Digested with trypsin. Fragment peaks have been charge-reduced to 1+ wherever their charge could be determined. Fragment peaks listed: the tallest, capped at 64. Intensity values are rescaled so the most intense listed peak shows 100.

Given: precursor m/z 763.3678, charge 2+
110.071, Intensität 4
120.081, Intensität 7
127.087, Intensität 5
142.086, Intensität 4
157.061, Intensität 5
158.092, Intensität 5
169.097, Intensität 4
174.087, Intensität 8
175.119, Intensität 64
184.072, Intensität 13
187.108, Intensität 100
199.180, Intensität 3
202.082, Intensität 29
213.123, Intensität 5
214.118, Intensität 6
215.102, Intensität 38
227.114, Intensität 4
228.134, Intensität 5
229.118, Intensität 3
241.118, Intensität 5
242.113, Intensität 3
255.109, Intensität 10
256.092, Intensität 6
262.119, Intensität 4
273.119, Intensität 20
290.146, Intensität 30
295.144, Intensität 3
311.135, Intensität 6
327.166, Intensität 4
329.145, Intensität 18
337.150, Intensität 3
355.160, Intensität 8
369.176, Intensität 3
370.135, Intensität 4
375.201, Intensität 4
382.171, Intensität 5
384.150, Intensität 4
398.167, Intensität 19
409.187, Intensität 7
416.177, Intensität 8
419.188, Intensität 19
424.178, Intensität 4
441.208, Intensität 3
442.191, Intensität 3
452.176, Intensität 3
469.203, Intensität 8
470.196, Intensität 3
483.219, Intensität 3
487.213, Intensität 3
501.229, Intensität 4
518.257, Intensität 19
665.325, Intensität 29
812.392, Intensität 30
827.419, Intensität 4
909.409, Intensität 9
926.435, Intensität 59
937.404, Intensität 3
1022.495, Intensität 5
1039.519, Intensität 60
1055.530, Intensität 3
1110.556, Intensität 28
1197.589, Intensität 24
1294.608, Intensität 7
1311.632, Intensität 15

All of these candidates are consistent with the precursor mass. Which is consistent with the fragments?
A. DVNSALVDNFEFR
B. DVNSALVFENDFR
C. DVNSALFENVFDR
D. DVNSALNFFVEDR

DVNSALNFFVEDR, option D.

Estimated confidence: confident
Fragment matches: imm. F (120.081); y(1)-NH3 (158.092); int. NS-CO (174.087); y(1) (175.119); int. NS-H2O (184.072); a(2) (187.108); int. NS (202.082); int. VN (214.118); b(2) (215.102); int. LN (228.134); int. VE (229.118); int. NF (262.119); y(2)-NH3 (273.119); y(2) (290.146); int. FF (295.144); b(3)-H2O (311.135); b(3) (329.145); int. LNF (375.201); b(4)-H2O (398.167); int. NFF (409.187); b(4) (416.177); y(3) (419.188); b(5)-H2O (469.203); b(5) (487.213); y(4)-NH3 (501.229); y(4) (518.257); y(5) (665.325); y(6) (812.392); y(7)-NH3 (909.409); y(7) (926.435); y(8)-NH3 (1022.495); y(8) (1039.519); y(9) (1110.556); y(10) (1197.589); y(11)-NH3 (1294.608); y(11) (1311.632)